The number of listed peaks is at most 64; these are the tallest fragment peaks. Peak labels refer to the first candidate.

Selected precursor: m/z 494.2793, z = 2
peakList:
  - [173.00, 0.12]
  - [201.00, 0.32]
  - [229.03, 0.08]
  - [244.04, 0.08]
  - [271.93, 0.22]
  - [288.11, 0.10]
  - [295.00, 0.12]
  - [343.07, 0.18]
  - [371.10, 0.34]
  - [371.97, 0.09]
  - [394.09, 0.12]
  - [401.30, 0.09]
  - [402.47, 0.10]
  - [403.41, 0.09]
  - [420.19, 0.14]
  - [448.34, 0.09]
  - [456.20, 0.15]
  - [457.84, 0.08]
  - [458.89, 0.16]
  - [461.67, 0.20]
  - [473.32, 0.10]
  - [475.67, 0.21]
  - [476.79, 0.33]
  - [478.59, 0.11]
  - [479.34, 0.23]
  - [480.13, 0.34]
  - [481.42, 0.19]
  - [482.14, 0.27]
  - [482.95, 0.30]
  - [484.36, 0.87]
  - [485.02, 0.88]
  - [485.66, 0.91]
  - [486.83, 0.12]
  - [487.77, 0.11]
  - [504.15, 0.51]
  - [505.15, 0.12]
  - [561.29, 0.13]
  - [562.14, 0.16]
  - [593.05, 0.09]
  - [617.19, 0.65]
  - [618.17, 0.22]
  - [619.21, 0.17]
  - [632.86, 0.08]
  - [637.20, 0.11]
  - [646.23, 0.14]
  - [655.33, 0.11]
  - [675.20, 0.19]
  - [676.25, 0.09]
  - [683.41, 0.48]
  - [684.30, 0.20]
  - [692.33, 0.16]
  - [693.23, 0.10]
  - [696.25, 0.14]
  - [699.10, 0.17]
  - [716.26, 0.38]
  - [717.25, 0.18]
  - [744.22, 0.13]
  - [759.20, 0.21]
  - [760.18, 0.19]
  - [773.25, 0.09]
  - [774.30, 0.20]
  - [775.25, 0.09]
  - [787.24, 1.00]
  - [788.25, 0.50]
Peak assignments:
  244.04 y2
  504.15 y4
  617.19 y5
  716.26 y6
  787.24 y7
  394.09 y7^2
  201.00 b2
  271.93 b3
  371.10 b4
  744.22 b7
  173.00 a2
  485.02 prec-H2O^2
  371.97 b4 isotope
  505.15 y4 isotope
  618.17 y5 isotope
  717.25 y6 isotope
  788.25 y7 isotope
Match: AEAVLPYPK
P(correct): 0.99
PTMs: none
Theoretical neutral mass: 986.5437 Da
Mass error: +0.4 ppm

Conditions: Taxonomy: Ceratopteris richardii. Sample conditions: run type: fraction series; material: frond extract; extract: native extract, size exclusion chromatography. Proteins were digested with trypsin. The data come from Orbitrap Fusion. Low-resolution MS/MS; allow 0.5 m/z on fragment masses.